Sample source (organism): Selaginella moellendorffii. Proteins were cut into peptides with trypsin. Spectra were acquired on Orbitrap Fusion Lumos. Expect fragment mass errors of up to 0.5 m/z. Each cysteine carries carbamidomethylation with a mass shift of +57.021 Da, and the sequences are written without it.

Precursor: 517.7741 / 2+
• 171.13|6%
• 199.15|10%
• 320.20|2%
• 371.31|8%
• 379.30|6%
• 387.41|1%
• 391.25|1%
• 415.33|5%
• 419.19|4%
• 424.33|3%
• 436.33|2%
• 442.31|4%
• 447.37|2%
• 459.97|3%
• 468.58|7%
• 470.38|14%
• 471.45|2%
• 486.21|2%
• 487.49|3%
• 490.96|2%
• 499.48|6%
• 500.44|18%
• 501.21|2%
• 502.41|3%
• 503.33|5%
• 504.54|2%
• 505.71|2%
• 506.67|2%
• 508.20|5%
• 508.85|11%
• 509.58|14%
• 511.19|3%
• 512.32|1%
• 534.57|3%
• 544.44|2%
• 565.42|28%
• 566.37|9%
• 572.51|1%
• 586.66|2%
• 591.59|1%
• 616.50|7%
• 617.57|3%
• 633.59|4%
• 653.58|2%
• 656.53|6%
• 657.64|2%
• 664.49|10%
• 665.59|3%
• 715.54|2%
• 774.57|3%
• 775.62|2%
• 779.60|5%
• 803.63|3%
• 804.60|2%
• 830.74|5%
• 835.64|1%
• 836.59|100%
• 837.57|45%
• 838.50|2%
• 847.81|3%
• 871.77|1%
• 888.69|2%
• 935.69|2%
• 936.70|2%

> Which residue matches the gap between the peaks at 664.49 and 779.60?
Difference 115.11, in line with aspartate (D) (residue mass 115.03).

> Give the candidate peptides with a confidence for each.
1) VVGDVWFGR | 99%

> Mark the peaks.
199.15 (b_2), 371.31 (b_4), 379.30 (y_3), 470.38 (b_5), 471.45 (b_5+i), 508.85 (parent-H2O(2+)), 565.42 (y_4), 566.37 (y_4+i), 656.53 (b_6), 657.64 (b_6+i), 664.49 (y_5), 665.59 (y_5+i), 779.60 (y_6), 803.63 (b_7), 804.60 (b_7+i), 836.59 (y_7), 837.57 (y_7+i), 935.69 (y_8), 936.70 (y_8+i)

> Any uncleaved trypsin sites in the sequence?
No site was missed.